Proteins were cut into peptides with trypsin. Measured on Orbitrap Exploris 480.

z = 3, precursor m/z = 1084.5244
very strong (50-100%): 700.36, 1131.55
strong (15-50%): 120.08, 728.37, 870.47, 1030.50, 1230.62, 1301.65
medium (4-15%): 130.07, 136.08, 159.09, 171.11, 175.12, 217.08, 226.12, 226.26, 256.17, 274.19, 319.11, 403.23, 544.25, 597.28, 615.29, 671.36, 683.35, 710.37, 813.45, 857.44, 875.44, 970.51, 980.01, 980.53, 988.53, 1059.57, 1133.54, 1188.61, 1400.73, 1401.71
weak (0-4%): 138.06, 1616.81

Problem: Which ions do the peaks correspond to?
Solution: {"175.12": "y1 +R", "274.19": "y2 +V", "403.23": "y3 +E", "700.36": "y6 +PAE", "813.45": "y7 +L", "870.47": "y8 +G", "1030.50": "y9 +C[+57.0215]", "1131.55": "y10 +T", "1230.62": "y11 +V", "1301.65": "y12 +A", "1400.73": "y13 +V", "1616.81": "y15 +SE", "544.25": "b6", "615.29": "b7 +A", "728.37": "b8 +L", "875.44": "b9 +F", "988.53": "b10 +I", "1059.57": "b11 +A", "1188.61": "b12 +E", "683.35": "y6-NH3", "597.28": "b7-H2O", "710.37": "b8-H2O", "857.44": "b9-H2O", "970.51": "b10-H2O", "171.11": "internal VA", "217.08": "internal SE", "226.12": "internal PQ", "319.11": "internal TC[+57.0215]G", "120.08": "F immonium", "159.09": "W immonium"}

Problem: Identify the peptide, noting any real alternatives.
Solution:
1. GFGGPQALFIAENWM[+15.9949]SEVAVTC[+57.0215]GLPAEEVR [very strong]

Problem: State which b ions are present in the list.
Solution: b6, b7, b8, b9, b10, b11 and b12.